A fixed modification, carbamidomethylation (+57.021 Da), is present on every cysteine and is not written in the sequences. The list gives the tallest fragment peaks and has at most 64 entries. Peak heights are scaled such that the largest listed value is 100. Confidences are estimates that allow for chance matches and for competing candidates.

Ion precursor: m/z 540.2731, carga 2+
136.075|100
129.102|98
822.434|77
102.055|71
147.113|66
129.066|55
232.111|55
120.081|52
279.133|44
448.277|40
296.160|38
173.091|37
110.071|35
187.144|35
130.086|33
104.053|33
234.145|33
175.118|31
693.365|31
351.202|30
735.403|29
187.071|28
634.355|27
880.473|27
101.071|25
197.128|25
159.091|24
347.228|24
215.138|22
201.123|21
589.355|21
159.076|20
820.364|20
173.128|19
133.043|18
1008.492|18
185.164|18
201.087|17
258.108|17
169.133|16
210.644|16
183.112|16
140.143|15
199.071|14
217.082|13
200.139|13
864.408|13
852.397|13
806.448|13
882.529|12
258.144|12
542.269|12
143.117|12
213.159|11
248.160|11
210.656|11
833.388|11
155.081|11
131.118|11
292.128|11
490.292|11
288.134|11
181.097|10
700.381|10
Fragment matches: [(147.113, "y1"), (234.145, "y2"), (347.228, "y3"), (448.277, "y4"), (634.355, "y5"), (735.403, "y6"), (822.434, "y7"), (1008.492, "y9"), (129.066, "b2"), (258.108, "b3"), (129.102, "y1-H2O"), (130.086, "y1-NH3"), (101.071, "a2"), (102.055, "E immonium"), (159.091, "W immonium")]
Best hit: AGESTWTLSK (99%)
Molecular formula: C47H74N12O17; Precursor error: +2.0 ppm; Matched intensity: 37%; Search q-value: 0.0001; Protein match: NudC domain-containing protein 1 (LOC116296445, A0A6P8I5Q9); Observed mass: 1078.532 Da

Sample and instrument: The analysed material came from Actinia fragacea. The sample: material: nematocysts; extract: SDT buffer protein extract, trypsin digest. Digestion was done with trypsin. The experiment used Q Exactive HF as its mass spectrometer.